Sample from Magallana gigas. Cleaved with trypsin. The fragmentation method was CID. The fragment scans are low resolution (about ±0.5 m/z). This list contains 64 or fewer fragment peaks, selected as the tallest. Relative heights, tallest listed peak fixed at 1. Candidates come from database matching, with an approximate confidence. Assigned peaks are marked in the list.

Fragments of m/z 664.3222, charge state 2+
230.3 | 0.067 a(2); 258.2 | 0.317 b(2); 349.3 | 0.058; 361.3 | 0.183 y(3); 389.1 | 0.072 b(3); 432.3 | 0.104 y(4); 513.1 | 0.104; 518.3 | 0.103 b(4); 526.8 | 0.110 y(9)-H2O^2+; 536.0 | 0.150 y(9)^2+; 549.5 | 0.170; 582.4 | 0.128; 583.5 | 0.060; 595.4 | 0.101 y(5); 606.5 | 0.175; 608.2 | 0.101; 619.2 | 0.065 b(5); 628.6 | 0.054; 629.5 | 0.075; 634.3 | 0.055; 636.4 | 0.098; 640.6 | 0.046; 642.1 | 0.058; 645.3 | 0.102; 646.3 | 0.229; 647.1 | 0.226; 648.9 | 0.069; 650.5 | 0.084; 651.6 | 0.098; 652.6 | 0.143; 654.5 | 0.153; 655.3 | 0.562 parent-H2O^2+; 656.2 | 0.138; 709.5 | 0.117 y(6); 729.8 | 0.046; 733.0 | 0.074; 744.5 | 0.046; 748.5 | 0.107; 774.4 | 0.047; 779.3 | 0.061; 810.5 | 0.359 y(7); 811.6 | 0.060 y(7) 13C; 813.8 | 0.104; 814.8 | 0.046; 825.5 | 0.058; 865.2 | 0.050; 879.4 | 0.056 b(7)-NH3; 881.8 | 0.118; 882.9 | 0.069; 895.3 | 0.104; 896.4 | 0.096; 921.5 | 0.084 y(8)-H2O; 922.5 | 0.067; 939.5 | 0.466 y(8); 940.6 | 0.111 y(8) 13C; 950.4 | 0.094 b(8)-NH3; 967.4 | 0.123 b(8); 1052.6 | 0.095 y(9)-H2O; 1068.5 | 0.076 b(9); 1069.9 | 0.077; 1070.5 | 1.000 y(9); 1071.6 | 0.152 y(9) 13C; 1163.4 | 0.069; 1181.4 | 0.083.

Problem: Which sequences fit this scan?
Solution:
* AWMETNYATIK, 0.99

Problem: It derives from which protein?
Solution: Aminopeptidase N (A0A8W8MFB7), residues 987 to 997; number of other genes with the same peptide: 1.

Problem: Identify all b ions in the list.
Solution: b2, b3, b4, b5, b8 and b9.

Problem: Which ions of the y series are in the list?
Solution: y3, y4, y5, y6, y7, y8 and y9.

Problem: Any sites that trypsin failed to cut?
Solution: None were missed.